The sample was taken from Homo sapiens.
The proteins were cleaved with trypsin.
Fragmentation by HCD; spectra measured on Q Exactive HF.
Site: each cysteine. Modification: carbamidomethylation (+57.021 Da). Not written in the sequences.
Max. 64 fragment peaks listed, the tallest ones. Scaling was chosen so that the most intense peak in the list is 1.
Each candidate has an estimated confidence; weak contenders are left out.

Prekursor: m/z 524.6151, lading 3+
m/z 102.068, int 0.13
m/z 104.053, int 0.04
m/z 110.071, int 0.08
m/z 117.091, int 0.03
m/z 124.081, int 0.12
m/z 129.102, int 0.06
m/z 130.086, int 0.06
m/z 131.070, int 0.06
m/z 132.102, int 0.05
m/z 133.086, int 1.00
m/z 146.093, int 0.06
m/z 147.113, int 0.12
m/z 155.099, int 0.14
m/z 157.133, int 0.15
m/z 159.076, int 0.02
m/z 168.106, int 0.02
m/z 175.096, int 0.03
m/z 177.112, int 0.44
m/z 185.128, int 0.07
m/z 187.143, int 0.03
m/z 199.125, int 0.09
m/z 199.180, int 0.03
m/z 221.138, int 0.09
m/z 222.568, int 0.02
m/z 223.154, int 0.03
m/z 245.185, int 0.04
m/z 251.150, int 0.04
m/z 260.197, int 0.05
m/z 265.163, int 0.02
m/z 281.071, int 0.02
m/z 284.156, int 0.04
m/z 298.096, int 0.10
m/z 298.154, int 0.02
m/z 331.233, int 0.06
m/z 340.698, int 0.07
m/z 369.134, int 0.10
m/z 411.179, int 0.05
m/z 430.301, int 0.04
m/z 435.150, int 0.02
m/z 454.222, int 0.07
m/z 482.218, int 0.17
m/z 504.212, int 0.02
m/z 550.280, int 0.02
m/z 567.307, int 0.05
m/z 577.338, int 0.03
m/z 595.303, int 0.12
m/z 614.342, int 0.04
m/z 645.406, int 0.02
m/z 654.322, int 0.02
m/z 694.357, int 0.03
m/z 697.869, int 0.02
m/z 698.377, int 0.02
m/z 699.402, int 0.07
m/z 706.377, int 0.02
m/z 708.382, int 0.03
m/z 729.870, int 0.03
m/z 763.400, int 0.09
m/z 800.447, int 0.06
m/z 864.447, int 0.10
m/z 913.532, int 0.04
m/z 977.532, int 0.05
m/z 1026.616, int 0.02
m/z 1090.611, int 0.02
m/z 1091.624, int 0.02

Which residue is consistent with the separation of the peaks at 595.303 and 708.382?
Gap of 113.079 observed, consistent with residue mass 113.084 for leucine or isoleucine (L/I).

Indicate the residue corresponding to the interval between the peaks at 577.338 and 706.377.
The gap comes to 129.039. The residue that fits is glutamate (E), residue mass 129.043.

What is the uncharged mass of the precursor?
It is 1570.823 Da, since (m/z − 1.00728) × 3 gives that value.

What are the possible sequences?
LACHILTGEM[Oxidation]VAIK
Confidence: 99%

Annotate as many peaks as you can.
147.11 → y1
260.20 → y2
331.23 → y3
430.30 → y4
577.34 → y5
706.38 → y6
763.40 → y7
864.45 → y8
977.53 → y9
1090.61 → y10
614.34 → y11 2+
694.36 → y12 2+
729.87 → y13 2+
185.13 → b2
482.22 → b4
595.30 → b5
298.15 → b5 2+
708.38 → b6
129.10 → y1-H2O
130.09 → y1-NH3
699.40 → y7-CH4SO
800.45 → y8-CH4SO
913.53 → y9-CH4SO
1026.62 → y10-CH4SO
157.13 → a2
454.22 → a4
567.31 → a5
369.13 → internal-ACH
411.18 → internal-CHI
435.15 → internal-TGEM[Oxidation]
104.05 → M immonium
110.07 → H immonium
1091.62 → y10 isotope

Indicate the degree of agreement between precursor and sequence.
Using the theoretical m/z of 524.6143, one obtains an error of +1.5 ppm.